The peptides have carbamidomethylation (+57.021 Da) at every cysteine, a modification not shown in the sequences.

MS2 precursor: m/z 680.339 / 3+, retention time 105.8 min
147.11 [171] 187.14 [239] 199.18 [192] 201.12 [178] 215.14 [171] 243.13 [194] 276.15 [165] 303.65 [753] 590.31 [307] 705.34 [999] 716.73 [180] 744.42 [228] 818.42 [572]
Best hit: TITM[Oxidation]GISLLDCIDSNIEK 90%
Modifications: oxidation on M4
Calculated mass: 2037.9962 Da
Intensity explained: 69%
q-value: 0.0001
Observed mass: 2037.995 Da
Fragment annotation: 147.11 is y1; 187.14 is a2; 201.12 is int(IS); 215.14 is b2; 243.13 is int(IE); 276.15 is y2; 590.31 is y5; 705.34 is y6; 818.42 is y7

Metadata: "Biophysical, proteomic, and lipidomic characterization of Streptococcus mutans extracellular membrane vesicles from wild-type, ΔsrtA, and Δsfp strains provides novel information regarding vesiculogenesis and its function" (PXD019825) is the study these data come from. Species sampled: Streptococcus mutans serotype C. Streptococcus mutans wild type and deletion mutants of sortase A and the 4'-phosphopantetheinyl transferase Sfp were compared. These runs are the proteomes of cytoplasmic membrane preparations from each strain. The design tests how the gene deletions change the membrane proteome. Sample conditions: material: cytoplasmic membrane; medium: Terleckyj defined medium; genotype: sfp deletion. Proteins were proteolysed with trypsin. Spectrometer: Q Exactive HF.